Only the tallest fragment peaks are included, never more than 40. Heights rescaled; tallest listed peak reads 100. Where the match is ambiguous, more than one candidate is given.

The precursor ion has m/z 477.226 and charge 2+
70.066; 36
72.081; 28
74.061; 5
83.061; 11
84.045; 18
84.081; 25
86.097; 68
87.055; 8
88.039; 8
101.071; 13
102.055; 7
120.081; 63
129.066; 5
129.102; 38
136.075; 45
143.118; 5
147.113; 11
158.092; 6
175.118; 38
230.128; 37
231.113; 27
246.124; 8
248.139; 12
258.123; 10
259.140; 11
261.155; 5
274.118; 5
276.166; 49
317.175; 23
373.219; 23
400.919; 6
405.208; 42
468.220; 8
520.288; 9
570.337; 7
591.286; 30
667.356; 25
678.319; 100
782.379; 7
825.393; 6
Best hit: QFSWETR (99%)
PTMs: none; Calculated mass: 952.4403 Da; Bonds covered: 6 of 6; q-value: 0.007; From protein: HTH La-type RNA-binding domain-containing protein (A0A3Q0KF80); Location: 252-258; Precursor neutral mass: 952.437 Da; Order not fixed by the main ion series: none
Peaks accounted for:
70.066; 36 "unassigned"
72.081; 28 "unassigned"
74.061; 5 "imm(T)"
83.061; 11 "unassigned"
84.045; 18 "imm(E-H2O)"
84.081; 25 "unassigned"
86.097; 68 "unassigned"
87.055; 8 "unassigned"
88.039; 8 "unassigned"
101.071; 13 "a(1)"
102.055; 7 "imm(E)"
120.081; 63 "imm(F)"
129.066; 5 "unassigned"
129.102; 38 "unassigned"
136.075; 45 "unassigned"
143.118; 5 "unassigned"
147.113; 11 "unassigned"
158.092; 6 "y(1)-NH3"
175.118; 38 "y(1)"
230.128; 37 "unassigned"
231.113; 27 "unassigned"
246.124; 8 "internal SW-CO"
248.139; 12 "a(2)"
258.123; 10 "b(2)-H2O"
259.140; 11 "y(2)-NH3"
261.155; 5 "unassigned"
274.118; 5 "internal SW"
276.166; 49 "y(2)"
317.175; 23 "unassigned"
373.219; 23 "unassigned"
400.919; 6 "unassigned"
405.208; 42 "y(3)"
468.220; 8 "precursor-H2O²⁺"
520.288; 9 "unassigned"
570.337; 7 "unassigned"
591.286; 30 "y(4)"
667.356; 25 "unassigned"
678.319; 100 "y(5)"
782.379; 7 "unassigned"
825.393; 6 "y(6)"

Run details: The specimen is from Schistosoma mansoni. Reanalysis of shotgun proteomics data from dissected esophageal fragments of adult Schistosoma mansoni worms, aimed at characterising esophageal gland proteins (such as MEG proteins) as potential vaccine antigens. The original design compared esophageal fragments with the posterior male body as a reference proteome. The sample: material: esophageal fragment of adult worm; time: adult, 45 days after mouse infection. Proteins were proteolysed with trypsin. MS used: Q Exactive HF.